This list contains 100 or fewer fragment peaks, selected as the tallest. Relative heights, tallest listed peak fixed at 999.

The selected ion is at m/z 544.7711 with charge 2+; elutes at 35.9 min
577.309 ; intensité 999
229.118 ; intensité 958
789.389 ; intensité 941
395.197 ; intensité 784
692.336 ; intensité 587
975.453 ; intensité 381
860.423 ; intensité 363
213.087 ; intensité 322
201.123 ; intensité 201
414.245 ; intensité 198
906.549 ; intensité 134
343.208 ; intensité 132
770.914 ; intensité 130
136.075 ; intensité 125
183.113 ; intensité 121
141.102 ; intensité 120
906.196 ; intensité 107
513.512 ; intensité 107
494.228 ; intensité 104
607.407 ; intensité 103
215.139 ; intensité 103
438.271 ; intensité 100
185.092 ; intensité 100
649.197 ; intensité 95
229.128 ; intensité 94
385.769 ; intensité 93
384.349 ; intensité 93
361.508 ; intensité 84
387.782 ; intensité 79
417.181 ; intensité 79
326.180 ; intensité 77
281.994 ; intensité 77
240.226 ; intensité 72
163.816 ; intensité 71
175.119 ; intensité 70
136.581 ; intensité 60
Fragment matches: 175.119 is y1 | 343.208 is y3 | 414.245 is y4 | 577.309 is y5 | 692.336 is y6 | 789.389 is y7 | 395.197 is y7++ | 860.423 is y8 | 975.453 is y9 | 229.118 is b2 | 229.128 is y2-NH3 | 326.180 is y3-NH3 | 494.228 is b5-H2O | 201.123 is a2 | 185.092 is internal PD-CO | 213.087 is internal PD | 136.075 is Y immonium
Sequence: IDAPDYAPAR (confidence 0.99)
Mods: none
Calculated mass: 1087.5298 Da
Intensity explained: 78%
Bond coverage: 8 of 9
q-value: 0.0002
Source protein: Uncharacterized protein (THSYN_01115, A0A2K8U285)
Species: Candidatus Thiodictyon

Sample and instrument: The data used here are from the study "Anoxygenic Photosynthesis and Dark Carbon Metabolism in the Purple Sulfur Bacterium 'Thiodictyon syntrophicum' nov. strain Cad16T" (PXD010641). Organism of origin: Candidatus Thiodictyon syntrophicum str. Cad16. The sample: strain: Cad16T; genome: GCA_002813775.1; material: cells from in situ dialysis bag culture; medium: autotrophic Pfennig's medium II; setting: Lake Cadagno chemocline, in situ. Digestion of the proteins employed trypsin. Peptides were fragmented with HCD and the spectra were recorded on Q Exactive.